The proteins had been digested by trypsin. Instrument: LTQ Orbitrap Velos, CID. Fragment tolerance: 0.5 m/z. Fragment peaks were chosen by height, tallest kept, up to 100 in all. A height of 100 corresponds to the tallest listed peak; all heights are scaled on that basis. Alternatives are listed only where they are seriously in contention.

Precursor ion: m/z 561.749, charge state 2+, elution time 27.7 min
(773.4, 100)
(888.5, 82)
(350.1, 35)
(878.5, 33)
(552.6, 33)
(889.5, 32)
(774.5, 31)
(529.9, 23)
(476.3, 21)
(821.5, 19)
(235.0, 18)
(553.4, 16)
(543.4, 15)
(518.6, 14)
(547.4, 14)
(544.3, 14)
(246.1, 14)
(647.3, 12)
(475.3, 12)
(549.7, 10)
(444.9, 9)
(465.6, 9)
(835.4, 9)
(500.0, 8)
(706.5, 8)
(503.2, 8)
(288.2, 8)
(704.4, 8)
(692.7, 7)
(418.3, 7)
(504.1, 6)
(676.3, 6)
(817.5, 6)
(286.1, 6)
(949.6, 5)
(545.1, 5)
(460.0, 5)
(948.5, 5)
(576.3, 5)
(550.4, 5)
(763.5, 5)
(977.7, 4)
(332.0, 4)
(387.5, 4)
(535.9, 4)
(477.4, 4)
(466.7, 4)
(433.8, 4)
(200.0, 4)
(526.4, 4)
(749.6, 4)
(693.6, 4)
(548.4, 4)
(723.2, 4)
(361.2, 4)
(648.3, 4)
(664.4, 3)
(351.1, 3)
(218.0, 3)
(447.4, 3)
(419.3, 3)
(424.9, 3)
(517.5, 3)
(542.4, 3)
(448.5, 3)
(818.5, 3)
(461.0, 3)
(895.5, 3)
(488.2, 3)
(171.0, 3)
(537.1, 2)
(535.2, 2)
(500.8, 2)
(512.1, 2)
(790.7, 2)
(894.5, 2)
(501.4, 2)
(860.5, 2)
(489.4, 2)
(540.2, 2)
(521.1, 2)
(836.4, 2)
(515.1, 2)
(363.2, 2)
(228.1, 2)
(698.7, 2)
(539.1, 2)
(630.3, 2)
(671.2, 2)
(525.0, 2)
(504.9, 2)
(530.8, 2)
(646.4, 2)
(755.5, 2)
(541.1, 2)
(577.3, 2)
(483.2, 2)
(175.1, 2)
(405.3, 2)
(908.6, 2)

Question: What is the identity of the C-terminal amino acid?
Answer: R (arginine).

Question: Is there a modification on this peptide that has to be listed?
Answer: The answer is yes: oxidation on M2.

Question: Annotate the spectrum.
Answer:
  288.2 y2 +LR
  476.3 y4 +GM
  547.4 y5 +A
  773.4 y7 +PE
  888.5 y8 +D
  444.9 y8++
  518.6 y9++ +M(+15.99)
  235.0 b2 +SM(+15.99)
  350.1 b3 +D
  576.3 b5 +PE
  647.3 b6 +A
  704.4 b7 +G
  835.4 b8 +M
  948.5 b9 +L
  552.6 precursor-H2O++
  351.1 b3 isotope
  477.4 y4 isotope
  548.4 y5 isotope
  577.3 b5 isotope
  648.3 b6 isotope
  774.5 y7 isotope
  836.4 b8 isotope
  889.5 y8 isotope

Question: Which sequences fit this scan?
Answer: SM(+15.99)DPEAGMLR - 99%

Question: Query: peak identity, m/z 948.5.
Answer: m/z 948.5 corresponds to b9, i.e. the first 9 residues (SMDPEAGML), charge 1+.

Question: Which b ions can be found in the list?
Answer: b2, b3, b5, b6, b7, b8 and b9.

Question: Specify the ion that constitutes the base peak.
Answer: That's y7 at m/z 773.4, in other words the last 7 residues (PEAGMLR), charge 1+.